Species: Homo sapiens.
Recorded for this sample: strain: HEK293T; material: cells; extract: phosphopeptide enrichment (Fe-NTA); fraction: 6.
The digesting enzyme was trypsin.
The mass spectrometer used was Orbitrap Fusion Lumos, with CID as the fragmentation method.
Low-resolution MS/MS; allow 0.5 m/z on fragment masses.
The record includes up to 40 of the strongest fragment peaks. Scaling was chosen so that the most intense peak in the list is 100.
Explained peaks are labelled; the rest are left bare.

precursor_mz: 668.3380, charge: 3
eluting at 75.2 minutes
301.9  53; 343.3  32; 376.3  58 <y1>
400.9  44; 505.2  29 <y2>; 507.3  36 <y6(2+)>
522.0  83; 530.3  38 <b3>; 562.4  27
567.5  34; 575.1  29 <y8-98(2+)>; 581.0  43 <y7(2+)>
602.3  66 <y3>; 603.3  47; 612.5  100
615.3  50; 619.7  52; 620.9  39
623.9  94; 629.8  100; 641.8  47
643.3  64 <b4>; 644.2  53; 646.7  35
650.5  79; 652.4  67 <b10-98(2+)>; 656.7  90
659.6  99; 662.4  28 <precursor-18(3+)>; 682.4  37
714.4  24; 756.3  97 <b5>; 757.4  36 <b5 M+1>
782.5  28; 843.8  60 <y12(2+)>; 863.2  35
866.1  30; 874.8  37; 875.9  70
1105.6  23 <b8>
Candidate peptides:
#1 (tmt)-SNVLLSFDDT(ph)PEK(tmt), firm
Modifications: a TMT 6/10/11-plex tag on the N-terminus, phosphorylation on T10 and a TMT 6/10/11-plex tag on K13
Error: -7.2 ppm
Bonds covered: 10 of 12
From protein: Tuberin (TSC2, P49815)
Position in protein: 918-930
Observed mass: 2001.992 Da